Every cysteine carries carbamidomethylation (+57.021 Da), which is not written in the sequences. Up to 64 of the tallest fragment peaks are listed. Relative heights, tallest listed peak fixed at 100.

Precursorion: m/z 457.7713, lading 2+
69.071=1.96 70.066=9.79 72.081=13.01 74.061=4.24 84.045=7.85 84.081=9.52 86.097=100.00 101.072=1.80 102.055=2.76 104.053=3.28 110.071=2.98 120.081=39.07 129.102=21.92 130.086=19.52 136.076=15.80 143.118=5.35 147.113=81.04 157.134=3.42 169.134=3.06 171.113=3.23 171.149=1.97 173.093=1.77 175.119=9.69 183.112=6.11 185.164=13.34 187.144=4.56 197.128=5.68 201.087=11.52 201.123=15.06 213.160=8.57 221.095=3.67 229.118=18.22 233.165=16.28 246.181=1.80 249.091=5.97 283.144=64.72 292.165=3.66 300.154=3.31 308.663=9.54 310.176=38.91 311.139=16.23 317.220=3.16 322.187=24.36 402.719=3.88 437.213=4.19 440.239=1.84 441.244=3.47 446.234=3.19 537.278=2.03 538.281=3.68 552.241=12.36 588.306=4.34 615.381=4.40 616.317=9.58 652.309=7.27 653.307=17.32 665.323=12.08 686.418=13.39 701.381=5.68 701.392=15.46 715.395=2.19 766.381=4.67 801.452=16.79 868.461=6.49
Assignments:
147.113 y1
246.181 y2
317.220 y3
615.381 y6
686.418 y7
801.452 y8
229.118 b2
300.154 b3
129.102 y1-H2O
130.086 y1-NH3
201.123 a2
72.081 imm. V
84.081 imm. K-NH3
86.097 imm. L/I
Sequence: IDAANLAVK
How sure: confident, 99%
Other candidates: none
Formula: C40H71N11O13
Error: +5.2 ppm
Explained intensity: 41%
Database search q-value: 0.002
Measured neutral mass: 913.528 Da
Order not fixed by the main ion series: A4-L6

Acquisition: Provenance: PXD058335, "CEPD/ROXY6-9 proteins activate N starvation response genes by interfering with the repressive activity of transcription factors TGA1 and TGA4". Sampled organism(s): Arabidopsis thaliana. Sample details: strain: Col-0; material: root; treatment: biotin 150 µM, 1 h; extract: streptavidin pull-down of biotinylated proteins. Proteins were proteolysed with trypsin. Which instrument? Q Exactive HF. The peak lists were processed by MaxQuant, which moves fragments of known charge to their 1+ m/z.